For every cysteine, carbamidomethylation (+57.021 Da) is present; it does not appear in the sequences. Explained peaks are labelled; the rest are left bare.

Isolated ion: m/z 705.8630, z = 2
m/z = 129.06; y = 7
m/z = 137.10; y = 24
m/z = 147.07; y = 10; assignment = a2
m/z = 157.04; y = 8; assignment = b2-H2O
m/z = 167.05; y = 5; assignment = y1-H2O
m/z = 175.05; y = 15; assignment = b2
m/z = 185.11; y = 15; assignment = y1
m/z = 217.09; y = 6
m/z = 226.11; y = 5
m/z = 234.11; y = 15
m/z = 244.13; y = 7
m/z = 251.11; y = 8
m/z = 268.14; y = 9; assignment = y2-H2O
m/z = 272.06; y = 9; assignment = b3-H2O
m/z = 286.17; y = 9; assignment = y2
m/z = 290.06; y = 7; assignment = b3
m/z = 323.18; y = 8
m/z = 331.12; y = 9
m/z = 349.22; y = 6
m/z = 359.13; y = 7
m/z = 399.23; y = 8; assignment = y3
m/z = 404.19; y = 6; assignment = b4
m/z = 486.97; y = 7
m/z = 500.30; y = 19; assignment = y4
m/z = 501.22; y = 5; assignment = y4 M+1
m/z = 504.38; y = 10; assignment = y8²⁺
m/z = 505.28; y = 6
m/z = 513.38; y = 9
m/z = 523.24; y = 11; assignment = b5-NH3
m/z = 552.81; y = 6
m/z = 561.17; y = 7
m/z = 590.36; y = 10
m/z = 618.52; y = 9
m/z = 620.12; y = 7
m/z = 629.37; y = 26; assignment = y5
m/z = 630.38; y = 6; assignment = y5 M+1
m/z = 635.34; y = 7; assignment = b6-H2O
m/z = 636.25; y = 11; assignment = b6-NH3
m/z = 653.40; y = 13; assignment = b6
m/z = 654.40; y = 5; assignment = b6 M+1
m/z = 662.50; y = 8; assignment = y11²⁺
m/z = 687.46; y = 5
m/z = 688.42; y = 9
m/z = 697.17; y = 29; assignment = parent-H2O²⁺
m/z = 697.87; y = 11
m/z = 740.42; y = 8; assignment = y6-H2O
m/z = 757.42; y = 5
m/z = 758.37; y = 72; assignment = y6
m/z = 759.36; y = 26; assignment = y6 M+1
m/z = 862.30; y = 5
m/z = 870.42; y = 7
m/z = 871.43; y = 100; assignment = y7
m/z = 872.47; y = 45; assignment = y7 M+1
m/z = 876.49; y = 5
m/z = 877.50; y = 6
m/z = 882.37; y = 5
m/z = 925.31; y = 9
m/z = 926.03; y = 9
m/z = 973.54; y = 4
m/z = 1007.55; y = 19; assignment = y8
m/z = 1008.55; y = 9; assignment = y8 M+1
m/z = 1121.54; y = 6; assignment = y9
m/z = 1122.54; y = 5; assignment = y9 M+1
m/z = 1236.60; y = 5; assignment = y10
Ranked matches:
1. SSDNK[Label:13C(6)15N(2)]LEETLTR[Label:13C(6)15N(4)], probability 99%
Monoisotopic mass: 1409.7117 Da; Share of listed intensity explained: 69%; Bond coverage: 11 of 11; Protein match: ATP-dependent RNA helicase DDX50 (DDX50, Q9BQ39); Neutral mass: 1409.711 Da

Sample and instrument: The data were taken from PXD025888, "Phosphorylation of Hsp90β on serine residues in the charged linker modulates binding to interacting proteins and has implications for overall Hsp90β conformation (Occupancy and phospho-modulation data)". The sample was obtained from Homo sapiens. Data were collected on Orbitrap Fusion. Low-resolution MS/MS; allow 0.5 m/z on fragment masses.